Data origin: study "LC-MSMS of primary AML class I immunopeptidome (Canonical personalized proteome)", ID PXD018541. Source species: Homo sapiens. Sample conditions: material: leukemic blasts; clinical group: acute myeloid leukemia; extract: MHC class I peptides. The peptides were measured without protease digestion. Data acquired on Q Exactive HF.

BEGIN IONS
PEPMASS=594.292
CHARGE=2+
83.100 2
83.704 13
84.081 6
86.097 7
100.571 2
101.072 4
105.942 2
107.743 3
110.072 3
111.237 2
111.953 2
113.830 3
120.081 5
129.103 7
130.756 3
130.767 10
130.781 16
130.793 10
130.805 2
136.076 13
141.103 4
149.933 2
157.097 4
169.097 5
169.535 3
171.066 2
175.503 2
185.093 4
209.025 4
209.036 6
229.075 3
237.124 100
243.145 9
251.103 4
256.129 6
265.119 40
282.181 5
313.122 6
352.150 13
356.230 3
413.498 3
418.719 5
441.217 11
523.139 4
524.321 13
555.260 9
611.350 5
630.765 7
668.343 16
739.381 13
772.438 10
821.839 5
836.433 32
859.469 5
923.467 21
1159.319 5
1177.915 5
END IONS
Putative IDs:
* TYSPALNKM[Oxidation]F	99%
Molecular formula: C54H82N12O16S
Calculated mass: 1186.5692 Da
Bond coverage: 7 of 9
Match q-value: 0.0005
Protein: Cellular tumor antigen p53 (TP53, P04637)
Location: 125-134
Order not shown by the fragments: T1-Y2, M9-F10
Assigned peaks: y2 at 313.122 | y3 at 441.217 | y4 at 555.260 | y5 at 668.343 | y6 at 739.381 | y7 at 836.433 | y7(2+) at 418.719 | y8 at 923.467 | b2 at 265.119 | b3 at 352.150 | y7-CH4SO at 772.438 | y8-CH4SO at 859.469 | a2 at 237.124 | int. PA-CO at 141.103 | int. SP-CO at 157.097 | int. PA at 169.097 | int. SP at 185.093 | int. NK at 243.145 | int. YS at 251.103 | int. SPA at 256.129 | int. PAL at 282.181 | int. LNK at 356.230 | int. PALNK at 524.321 | imm. K-NH3 at 84.081 | imm. L/I at 86.097 | imm. F at 120.081 | imm. Y at 136.076